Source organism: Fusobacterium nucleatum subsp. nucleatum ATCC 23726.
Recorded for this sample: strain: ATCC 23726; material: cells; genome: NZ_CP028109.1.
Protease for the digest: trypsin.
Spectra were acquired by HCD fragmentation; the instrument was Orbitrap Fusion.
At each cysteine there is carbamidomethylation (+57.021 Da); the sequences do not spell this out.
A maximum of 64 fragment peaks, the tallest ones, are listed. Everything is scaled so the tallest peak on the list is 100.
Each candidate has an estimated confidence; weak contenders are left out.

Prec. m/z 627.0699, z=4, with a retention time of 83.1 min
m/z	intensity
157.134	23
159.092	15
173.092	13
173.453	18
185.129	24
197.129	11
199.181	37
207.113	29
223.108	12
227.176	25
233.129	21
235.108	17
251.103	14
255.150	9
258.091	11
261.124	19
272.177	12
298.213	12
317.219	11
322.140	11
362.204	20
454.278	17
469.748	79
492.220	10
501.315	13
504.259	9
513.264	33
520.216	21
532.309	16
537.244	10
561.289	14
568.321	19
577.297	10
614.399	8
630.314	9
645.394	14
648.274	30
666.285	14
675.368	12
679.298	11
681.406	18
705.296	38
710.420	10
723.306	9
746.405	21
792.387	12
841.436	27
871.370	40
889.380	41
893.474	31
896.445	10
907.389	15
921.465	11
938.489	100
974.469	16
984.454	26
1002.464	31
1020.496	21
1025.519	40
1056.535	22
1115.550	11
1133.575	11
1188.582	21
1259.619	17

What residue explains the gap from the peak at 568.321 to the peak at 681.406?
Observed 113.085, residue mass 113.084, matched to leucine or isoleucine (L/I).

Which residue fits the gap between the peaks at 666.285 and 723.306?
Peak-to-peak difference 57.021; matches glycine (G), residue mass 57.021.

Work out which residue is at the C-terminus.
Lysine, symbol K.

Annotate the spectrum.
317.219 = y3 | 454.278 = y4 | 568.321 = y5 | 681.406 = y6 | 841.436 = y7 | 938.489 = y8 | 469.748 = y8²⁺ | 1025.519 = y9 | 513.264 = y9²⁺ | 1188.582 = y10 | 1259.619 = y11 | 630.314 = y11²⁺ | 666.285 = b6 | 723.306 = b7 | 907.389 = b9 | 921.465 = y8-NH3 | 504.259 = y9-H2O²⁺ | 520.216 = b5-H2O | 648.274 = b6-H2O | 705.296 = b7-H2O | 889.380 = b9-H2O | 1002.464 = b10-H2O | 1115.550 = b11-H2O | 173.092 = a2 | 157.134 = int. IA-CO | 185.129 = int. IA | 199.181 = int. II-CO | 207.113 = int. AY-CO | 223.108 = int. YS-CO | 227.176 = int. II | 235.108 = int. AY | 251.103 = int. YS | 258.091 = int. PC | 298.213 = int. IIA | 322.140 = int. AYS | 679.298 = int. PCINHG

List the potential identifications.
- EAEAHQGPSIIIAYSPCINHGIK: 99%